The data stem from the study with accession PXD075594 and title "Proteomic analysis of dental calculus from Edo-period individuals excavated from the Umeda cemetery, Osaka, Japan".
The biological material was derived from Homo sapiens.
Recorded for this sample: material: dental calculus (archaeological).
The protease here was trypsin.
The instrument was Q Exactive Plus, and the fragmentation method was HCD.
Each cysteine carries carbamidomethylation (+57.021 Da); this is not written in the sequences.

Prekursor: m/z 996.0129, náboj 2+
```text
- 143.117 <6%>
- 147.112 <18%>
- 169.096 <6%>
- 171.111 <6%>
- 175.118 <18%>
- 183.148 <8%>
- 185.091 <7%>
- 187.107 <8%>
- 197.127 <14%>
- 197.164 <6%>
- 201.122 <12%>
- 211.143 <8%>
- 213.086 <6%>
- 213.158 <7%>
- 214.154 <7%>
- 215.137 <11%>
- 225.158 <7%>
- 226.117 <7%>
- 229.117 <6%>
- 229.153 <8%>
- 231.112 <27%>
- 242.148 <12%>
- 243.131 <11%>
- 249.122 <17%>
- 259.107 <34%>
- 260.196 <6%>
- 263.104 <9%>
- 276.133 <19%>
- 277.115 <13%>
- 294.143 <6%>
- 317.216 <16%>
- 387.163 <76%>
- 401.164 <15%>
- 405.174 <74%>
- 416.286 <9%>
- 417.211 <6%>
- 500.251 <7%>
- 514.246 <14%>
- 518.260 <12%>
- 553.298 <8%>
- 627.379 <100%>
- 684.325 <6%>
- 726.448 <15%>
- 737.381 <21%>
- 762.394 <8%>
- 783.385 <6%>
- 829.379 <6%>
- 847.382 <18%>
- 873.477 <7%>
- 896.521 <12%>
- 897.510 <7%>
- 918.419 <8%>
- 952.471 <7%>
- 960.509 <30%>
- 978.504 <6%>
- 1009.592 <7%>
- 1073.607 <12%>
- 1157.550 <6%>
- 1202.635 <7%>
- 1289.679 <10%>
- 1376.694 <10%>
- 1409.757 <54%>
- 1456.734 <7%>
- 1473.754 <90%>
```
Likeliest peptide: EFQLPSSQ(+0.98)ISM(+15.99)VPNVGLK (prob. 0.99)
Chemical formula: C88H143N21O29S
Calculated mass: 1990.0081 Da
Precursor mass error: +1.6 ppm
Backbone bonds with an ion: 15 of 17
Source protein: Bactericidal permeability-increasing protein (BPI, P17213)
Organism: Homo sapiens
Ion assignments: 143.117 GL-28 internal, 147.112 y1, 171.111 GL internal, 183.148 LP-28 internal, 185.091 PS internal, 197.127 VP internal, 201.122 IS internal, 211.143 LP internal, 214.154 QL-28 internal, 215.137 Q(+0.98)I-28 internal, 242.148 QL internal, 243.131 Q(+0.98)I internal, 249.122 a2, 259.107 b2-18, 260.196 y2, 276.133 FQ internal, 277.115 b2, 317.216 y3, 387.163 b3-18, 401.164 PSSQ(+0.98) internal, 405.174 b3, 416.286 y4, 500.251 b4-18, 514.246 PSSQ(+0.98)I internal, 518.260 b4, 627.379 y6, 684.325 b6-18, 726.448 y7, 737.381 y14^2, 873.477 y8, 896.521 y9-64, 918.419 b8, 960.509 y9, 1009.592 y10-64, 1073.607 y10, 1202.635 y11, 1289.679 y12, 1376.694 y13, 1409.757 y14-64, 1456.734 y14-17, 1473.754 y14